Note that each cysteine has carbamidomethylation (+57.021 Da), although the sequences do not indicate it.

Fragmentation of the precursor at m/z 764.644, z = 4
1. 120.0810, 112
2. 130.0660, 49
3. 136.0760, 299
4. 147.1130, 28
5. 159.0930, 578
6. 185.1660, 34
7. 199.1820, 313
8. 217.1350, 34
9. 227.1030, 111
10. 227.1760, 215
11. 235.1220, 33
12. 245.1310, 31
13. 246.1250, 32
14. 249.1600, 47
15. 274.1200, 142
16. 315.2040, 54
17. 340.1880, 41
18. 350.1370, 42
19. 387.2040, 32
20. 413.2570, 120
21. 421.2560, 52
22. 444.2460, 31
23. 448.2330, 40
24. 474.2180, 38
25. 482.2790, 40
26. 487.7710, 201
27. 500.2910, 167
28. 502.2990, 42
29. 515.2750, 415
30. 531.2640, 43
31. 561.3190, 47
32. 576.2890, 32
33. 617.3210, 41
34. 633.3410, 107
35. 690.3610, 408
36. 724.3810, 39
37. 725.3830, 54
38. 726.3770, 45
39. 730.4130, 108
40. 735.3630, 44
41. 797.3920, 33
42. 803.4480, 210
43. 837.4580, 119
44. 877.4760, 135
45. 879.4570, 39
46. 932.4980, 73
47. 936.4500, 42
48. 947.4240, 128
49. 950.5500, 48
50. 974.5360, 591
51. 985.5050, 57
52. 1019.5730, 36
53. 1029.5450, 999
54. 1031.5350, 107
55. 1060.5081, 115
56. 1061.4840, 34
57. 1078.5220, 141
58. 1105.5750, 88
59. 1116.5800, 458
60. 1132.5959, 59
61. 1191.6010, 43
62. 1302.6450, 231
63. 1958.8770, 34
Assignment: LYPHVNIIYADYYNALFHLYQEPAK 90%
Chemical formula: C148H207N33O38; Theoretical neutral mass: 3054.5280 Da; Share of listed intensity explained: 12%; Backbone bonds with an ion: 11 of 24; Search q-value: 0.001; Order not fixed by the main ion series: L1-N6, Y9-A10, D11-Y12, Y13-L16, H18-L19, Y20-Q21, P23-A24
Fragment assignments: F immonium at 120.0810 | Y immonium at 136.0760 | y1 at 147.1130 | a2 at 249.1600 | y3 at 315.2040 | y4 at 444.2460 | b6 at 724.3810 | y6 at 735.3630 | y13++ at 797.3920 | b7 at 837.4580 | y15++ at 936.4500 | b8 at 950.5500 | y8 at 985.5050 | y9 at 1132.5959

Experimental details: The sample originates from Arabidopsis thaliana. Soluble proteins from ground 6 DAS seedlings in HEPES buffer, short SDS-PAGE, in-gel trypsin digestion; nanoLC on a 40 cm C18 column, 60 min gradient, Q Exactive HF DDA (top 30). Experimental condition: strain: Col-0; genotype: wild type; material: seedlings (cotyledons); treatment: lincomycin; time: 6 days after sowing; extract: soluble protein fraction. Digestion was done with trypsin.